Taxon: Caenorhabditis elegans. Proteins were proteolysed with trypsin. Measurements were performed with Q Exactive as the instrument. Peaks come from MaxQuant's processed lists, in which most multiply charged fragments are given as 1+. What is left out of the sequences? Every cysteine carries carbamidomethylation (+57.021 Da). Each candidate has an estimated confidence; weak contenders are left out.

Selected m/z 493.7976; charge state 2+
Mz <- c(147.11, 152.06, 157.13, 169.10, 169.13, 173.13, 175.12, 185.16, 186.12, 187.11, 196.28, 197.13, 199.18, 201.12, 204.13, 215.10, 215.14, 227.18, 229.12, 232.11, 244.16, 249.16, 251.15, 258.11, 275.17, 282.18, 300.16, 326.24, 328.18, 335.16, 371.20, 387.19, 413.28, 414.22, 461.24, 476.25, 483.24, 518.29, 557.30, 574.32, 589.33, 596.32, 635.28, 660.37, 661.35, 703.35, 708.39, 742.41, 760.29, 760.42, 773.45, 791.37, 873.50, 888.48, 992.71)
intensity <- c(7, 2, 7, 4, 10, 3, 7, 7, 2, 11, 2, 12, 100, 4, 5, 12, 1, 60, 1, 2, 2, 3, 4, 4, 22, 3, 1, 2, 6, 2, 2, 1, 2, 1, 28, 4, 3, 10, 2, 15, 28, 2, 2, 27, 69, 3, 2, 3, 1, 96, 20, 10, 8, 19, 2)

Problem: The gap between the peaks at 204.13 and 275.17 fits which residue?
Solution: Spacing 71.04 -> alanine (A), residue mass 71.04.

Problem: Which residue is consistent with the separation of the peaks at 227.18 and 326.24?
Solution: The two peaks differ by 99.06; this matches valine (V), residue mass 99.07.

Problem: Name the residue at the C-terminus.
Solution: Lysine (K)

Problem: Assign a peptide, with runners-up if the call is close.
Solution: LLVSLGEAGK
Certainty: 99%
Also possible: none found

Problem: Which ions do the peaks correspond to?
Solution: 147.11 is y1 | 173.13 is internal SL-28 | 186.12 is y2-18 | 187.11 is y2-17 | 199.18 is a2 | 201.12 is internal SL | 204.13 is y2 | 227.18 is b2 | 258.11 is internal GEA | 275.17 is y3 | 300.16 is internal LGE | 326.24 is b3 | 387.19 is y4-17 | 413.28 is b4 | 461.24 is y5 | 557.30 is y6-17 | 574.32 is y6 | 661.35 is y7 | 742.41 is y8-18 | 760.42 is y8 | 873.50 is y9

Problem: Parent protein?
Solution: FH2 domain-containing protein (CELE_Y55F3AM.13, Q9N362), residues 73 to 82.